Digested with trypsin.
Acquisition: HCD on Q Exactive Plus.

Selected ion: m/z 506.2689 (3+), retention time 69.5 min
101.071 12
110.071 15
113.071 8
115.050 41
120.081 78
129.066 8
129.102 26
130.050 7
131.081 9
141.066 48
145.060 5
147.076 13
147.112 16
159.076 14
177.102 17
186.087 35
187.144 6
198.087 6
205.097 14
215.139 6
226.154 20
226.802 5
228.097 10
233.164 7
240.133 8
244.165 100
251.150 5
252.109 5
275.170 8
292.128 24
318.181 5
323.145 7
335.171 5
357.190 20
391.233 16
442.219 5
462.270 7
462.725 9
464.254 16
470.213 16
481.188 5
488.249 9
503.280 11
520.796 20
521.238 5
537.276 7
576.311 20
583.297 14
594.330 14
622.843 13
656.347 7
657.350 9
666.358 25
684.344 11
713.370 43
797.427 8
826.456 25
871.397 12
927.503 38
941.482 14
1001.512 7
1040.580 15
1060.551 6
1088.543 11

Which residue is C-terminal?
Lysine (K).

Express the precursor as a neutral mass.
It is 1515.785 Da, since (m/z − 1.00728) × 3 gives that value.

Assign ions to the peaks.
101.071 internal-GA-CO | 110.071 imm(H) | 115.050 b2 | 120.081 imm(F) | 129.066 internal-GA | 129.102 y1-H2O | 131.081 internal-AS-CO | 141.066 internal-AS-H2O | 145.060 internal-SG | 147.112 y1 | 159.076 internal-AS | 177.102 internal-GF-CO | 186.087 b3 | 187.144 internal-LT-CO | 205.097 internal-GF | 215.139 internal-LT | 226.154 y2-H2O | 244.165 y2 | 251.150 internal-LH | 252.109 internal-HN | 292.128 internal-SGF | 318.181 internal-GFL | 323.145 internal-HNA | 357.190 y6(2+) | 391.233 y3 | 462.270 y4 | 464.254 y8(2+) | 470.213 internal-HNAF | 520.796 y9(2+) | 576.311 y5 | 594.330 y10(2+) | 622.843 y11(2+) | 657.350 y12-H2O(2+) | 666.358 y12(2+) | 713.370 y6 | 826.456 y7 | 927.503 y8 | 941.482 b10 | 1040.580 y9

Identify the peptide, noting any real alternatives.
  GGASGFLTLHNAFPK (confidence 99%)

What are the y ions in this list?
y1, y2, y3, y4, y5, y6, y7, y8, y9, y10, y11 and y12.

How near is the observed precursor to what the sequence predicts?
The mass error is +1.0 ppm, as the calculated m/z is 506.2684.